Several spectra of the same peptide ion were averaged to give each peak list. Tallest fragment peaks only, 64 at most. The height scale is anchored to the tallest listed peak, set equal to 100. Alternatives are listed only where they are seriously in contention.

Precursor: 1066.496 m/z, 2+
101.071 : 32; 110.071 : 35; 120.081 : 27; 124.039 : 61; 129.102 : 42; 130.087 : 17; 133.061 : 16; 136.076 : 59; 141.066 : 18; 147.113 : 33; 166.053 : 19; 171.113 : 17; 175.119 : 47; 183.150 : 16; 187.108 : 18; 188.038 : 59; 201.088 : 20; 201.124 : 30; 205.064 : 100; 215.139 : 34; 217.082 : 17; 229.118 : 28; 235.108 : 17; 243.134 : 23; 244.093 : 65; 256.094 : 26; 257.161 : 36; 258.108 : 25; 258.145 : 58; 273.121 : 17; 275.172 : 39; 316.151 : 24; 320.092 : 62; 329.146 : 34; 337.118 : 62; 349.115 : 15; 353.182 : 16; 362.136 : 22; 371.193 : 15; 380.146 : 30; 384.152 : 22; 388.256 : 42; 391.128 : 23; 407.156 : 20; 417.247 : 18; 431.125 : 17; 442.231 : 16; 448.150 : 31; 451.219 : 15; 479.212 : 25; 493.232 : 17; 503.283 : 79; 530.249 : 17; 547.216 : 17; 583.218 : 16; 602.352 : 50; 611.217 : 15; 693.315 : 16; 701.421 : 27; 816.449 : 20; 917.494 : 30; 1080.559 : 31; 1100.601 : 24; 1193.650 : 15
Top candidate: GM[Oxidation]DQYAEQLYTDVVDLQK, 0.99
Modified residues: oxidation on M2
Theoretical neutral mass: 2130.9780 Da
Bond coverage: 14 of 17
Protein's organism: Escherichia coli
Order not fixed by the main ion series: G1-M2, A6-Q8
Peak assignments: 101.071 Imm-Q, 129.102 y1-H2O, 130.087 y1-NH3, 136.076 Imm-Y, 141.066 b2-CH4SO, 147.113 y1, 205.064 b2, 256.094 b3-CH4SO, 257.161 y2-H2O, 258.145 y2-NH3, 275.172 y2, 316.151 internal TDV, 320.092 b3, 329.146 internal AEQ, 353.182 internal EQL-H2O, 362.136 internal YTD-H2O, 371.193 internal EQL, 380.146 internal YTD, 384.152 b4-CH4SO, 388.256 y3, 391.128 internal M[Oxidation]DQ, 407.156 internal DQY, 431.125 b4-NH3, 442.231 internal AEQL, 448.150 b4, 479.212 internal YTDV, 493.232 internal LYTD, 503.283 y4, 547.216 b5-CH4SO, 583.218 a5, 602.352 y5, 611.217 b5, 701.421 y6, 816.449 y7, 917.494 y8, 1080.559 y9, 1193.650 y10

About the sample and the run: Material from Escherichia coli was analysed. How were the ions fragmented? By HCD.